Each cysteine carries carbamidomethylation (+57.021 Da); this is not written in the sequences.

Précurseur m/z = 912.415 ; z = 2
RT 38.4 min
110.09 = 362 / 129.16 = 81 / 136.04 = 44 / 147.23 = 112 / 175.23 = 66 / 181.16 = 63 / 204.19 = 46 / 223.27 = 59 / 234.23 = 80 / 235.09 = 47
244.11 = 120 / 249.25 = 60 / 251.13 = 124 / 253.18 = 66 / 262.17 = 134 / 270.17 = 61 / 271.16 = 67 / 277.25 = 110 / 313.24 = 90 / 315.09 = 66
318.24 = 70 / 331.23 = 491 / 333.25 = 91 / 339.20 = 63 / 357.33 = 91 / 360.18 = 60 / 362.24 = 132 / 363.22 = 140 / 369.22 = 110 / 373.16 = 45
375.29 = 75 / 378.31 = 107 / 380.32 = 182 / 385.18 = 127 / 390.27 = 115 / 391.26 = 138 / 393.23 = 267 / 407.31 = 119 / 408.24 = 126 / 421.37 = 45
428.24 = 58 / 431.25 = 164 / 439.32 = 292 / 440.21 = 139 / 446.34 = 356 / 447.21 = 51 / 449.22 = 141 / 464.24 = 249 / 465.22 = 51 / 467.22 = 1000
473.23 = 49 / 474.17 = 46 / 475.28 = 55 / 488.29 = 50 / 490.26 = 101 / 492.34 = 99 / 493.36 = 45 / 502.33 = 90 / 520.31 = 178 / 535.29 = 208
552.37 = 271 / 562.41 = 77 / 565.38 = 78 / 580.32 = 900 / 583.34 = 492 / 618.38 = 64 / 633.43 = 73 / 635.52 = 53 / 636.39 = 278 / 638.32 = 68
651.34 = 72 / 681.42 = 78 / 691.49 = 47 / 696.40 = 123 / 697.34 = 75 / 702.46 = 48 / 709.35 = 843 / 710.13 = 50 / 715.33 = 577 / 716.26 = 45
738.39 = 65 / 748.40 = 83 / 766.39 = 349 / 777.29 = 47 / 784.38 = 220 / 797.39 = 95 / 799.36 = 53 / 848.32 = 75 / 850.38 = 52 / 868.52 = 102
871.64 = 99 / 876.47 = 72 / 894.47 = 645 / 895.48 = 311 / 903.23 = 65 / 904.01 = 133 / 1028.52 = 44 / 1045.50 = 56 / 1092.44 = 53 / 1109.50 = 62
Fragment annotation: 147.23 is y1 | 234.23 is y2 | 331.23 is y3 | 446.34 is y4 | 618.38 is y6 | 715.33 is y7 | 271.16 is b3 | 408.24 is b4 | 1109.50 is b11 | 129.16 is y1-H2O | 313.24 is y3-H2O | 428.24 is y4-H2O | 253.18 is b3-H2O | 390.27 is b4-H2O | 391.26 is b4-NH3 | 488.29 is b5-NH3 | 1092.44 is b11-NH3 | 380.32 is a4 | 110.09 is imm. H | 447.21 is y4 M+1 | 716.26 is y7 M+1
Proposed peptide: QAAHPM[Oxidation]ADSAIPGDDPSK
Reliability: very high, 99%
Also possible: none close
Mods: oxidation on M6
Chemical formula: C75H118N22O29S
Calculated monoisotopic mass: 1822.8156 Da
Matched intensity: 22%
Backbone bonds with an ion: 8 of 17
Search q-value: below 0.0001
Residues whose order the peaks leave open: Q1-A3, P5-I11, G13-D14

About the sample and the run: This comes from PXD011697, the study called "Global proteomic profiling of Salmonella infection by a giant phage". Enzyme used for proteolysis: trypsin. Spectrometer: Orbitrap Fusion Lumos. MS2 resolution: low (0.5 m/z tolerance).